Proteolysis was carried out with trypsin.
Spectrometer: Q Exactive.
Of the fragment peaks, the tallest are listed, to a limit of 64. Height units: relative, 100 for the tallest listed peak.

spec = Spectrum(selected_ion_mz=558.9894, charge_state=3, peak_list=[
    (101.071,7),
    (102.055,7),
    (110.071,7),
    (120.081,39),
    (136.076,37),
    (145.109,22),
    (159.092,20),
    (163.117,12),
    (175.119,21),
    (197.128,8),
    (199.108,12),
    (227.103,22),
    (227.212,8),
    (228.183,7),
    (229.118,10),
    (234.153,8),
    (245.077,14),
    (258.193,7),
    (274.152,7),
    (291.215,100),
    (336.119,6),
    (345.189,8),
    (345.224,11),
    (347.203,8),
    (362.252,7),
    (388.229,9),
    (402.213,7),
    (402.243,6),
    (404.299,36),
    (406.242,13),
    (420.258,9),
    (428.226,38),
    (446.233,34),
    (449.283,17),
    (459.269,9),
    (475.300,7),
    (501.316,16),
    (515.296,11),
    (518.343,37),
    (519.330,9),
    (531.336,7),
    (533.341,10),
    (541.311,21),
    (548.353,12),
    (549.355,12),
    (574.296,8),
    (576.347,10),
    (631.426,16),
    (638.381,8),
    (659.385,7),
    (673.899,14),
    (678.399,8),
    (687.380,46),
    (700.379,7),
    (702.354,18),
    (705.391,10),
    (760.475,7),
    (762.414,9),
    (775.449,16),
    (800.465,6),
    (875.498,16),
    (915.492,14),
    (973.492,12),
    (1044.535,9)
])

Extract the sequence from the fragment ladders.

The uncharged mass of the precursor at m/z 558.9894 (3+) is 1673.946 Da.

y-ion ladder, read starting at the C-terminus, from H2O plus a proton (19.018):
y1 291.215: +272.197 = K(+144.10)
y2 404.299: +113.084 = L/I
y3 518.343: +114.044 = N
y4 631.426: +113.083 = L/I
y5 760.475: +129.049 = E
y6 875.498: +115.023 = D
Subtract the last y ion from the whole peptide (MH+): 799.46 = a stretch that the mass alone does not identify

Reading from the N-terminal end, the b series starts at a proton (1.007):
b1 274.152: +273.145 = E with the terminal +144.10
b2 345.189: +71.037 = A
b3 446.233: +101.044 = T
b5 687.380: +241.147 = possibly L/I + Q
b6 800.465: +113.085 = L/I
b7 915.492: +115.027 = D
b8 1044.535: +129.043 = E

From these steps alone: [+144.1021]-EAT(241.147 Da)LDELNLK[+144.1021]. Read L as L or I.

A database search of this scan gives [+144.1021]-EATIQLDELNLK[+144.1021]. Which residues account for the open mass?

IQ weighs 241.143, for the gap of 241.147.
The peptide's calculated mass is 1673.944 Da.

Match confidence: confident, 99%
Assigned peaks: 291.215 y1; 404.299 y2; 518.343 y3; 631.426 y4; 760.475 y5; 875.498 y6; 274.152 b1; 345.189 b2; 446.233 b3; 687.380 b5; 800.465 b6; 915.492 b7; 1044.535 b8; 501.316 y3-NH3; 428.226 b3-H2O; 541.311 b4-H2O; 659.385 a5; 229.118 int LD; 245.077 int DE; 101.071 imm(Q); 102.055 imm(E); 145.109 intact tag